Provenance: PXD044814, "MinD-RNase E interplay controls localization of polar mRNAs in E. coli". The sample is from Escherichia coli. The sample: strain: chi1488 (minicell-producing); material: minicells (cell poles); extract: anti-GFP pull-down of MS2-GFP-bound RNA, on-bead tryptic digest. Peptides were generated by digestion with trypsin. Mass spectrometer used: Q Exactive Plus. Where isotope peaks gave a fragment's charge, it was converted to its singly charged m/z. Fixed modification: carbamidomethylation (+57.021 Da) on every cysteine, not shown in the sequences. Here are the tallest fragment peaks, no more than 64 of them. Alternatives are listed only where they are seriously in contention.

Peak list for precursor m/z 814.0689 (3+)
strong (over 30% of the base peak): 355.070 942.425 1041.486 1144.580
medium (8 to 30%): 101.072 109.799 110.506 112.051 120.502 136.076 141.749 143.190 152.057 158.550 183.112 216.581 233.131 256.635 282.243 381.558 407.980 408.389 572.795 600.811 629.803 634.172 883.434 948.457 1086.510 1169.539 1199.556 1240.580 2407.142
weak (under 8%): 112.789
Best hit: M[Oxidation]LLDKNGNNLAAQVEFETFNR [60%]; alternatively anything else [40%]
Neutral mass: 2439.185 Da
Ions assigned: y7 = 942.425, y8 = 1041.486, y10 = 1240.580, y9 = 1169.539, a2 = 233.131, b11^2+ = 600.811